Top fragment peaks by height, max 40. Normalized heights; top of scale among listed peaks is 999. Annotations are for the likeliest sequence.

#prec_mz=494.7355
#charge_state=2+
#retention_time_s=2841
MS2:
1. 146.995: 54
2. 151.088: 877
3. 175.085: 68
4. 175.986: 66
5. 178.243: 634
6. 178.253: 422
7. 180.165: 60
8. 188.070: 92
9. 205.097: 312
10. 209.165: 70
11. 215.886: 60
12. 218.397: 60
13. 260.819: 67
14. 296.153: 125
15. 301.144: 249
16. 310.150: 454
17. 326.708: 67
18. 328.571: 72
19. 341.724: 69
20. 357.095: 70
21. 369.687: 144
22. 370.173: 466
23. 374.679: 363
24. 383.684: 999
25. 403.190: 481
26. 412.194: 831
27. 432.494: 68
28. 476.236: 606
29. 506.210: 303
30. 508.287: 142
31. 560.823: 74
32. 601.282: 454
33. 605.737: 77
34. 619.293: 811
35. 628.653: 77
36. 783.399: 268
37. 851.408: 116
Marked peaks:
370.173 y3
851.408 y8
506.210 b5
619.293 b6
310.150 b6^2
383.684 b7^2
412.194 b8^2
205.097 y2-H2O
601.282 b6-H2O
301.144 b6-H2O^2
374.679 b7-H2O^2
403.190 b8-H2O^2
Likeliest peptide: HSGSHLFGF [95%]
PTMs: none
Formula: C46H61N13O12
Calculated monoisotopic mass: 987.4563 Da
Error: +0.2 ppm
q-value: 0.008
Protein: Endothelial transcription factor GATA-2 (GATA2, P23769)
Position in protein: 165-173
Taxon: Homo sapiens
Precursor neutral mass: 987.456 Da
Order not fixed by the main ion series: S2-H5

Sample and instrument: Sample: Homo sapiens. Sample details: material: CD34-enriched hematopoietic progenitor cells from mobilized blood; clinical group: benign (no hematological malignancy); extract: HLA class I peptides (W6/32 immunoaffinity); method: nano-LC-MS/MS, Orbitrap Fusion Lumos, CID, positive. Note that the peptides were measured with no protease digestion. The fragments were produced by CID.